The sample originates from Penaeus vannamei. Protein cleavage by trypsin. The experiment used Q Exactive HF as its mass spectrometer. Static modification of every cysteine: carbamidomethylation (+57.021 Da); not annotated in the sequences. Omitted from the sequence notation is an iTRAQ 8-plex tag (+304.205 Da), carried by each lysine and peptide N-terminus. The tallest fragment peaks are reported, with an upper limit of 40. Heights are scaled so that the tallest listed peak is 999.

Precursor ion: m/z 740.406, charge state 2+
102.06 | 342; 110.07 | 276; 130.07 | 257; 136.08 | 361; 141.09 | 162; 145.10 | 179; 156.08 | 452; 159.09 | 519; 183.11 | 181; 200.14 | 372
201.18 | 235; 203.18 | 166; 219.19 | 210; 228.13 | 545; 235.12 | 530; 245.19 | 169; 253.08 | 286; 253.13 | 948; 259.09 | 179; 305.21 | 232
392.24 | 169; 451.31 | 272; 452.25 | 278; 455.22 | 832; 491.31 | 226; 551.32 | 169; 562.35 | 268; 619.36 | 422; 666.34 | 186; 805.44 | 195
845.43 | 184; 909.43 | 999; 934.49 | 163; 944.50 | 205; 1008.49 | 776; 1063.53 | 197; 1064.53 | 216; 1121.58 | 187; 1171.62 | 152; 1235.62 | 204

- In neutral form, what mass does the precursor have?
  The value is 1478.797 Da, the product of (m/z − 1.00728) and 2.

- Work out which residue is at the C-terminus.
  Leucine or isoleucine (L/I).

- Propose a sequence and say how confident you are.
  M[Oxidation]VDNEVLNIL - 99%

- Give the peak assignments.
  [(102.06, "imm. E"), (245.19, "y2"), (452.25, "b1"), (551.32, "b2"), (666.34, "b3"), (845.43, "b5-CH4SO"), (909.43, "b5"), (944.50, "b6-CH4SO"), (1008.49, "b6"), (1121.58, "b7"), (1171.62, "b8-CH4SO"), (1235.62, "b8")]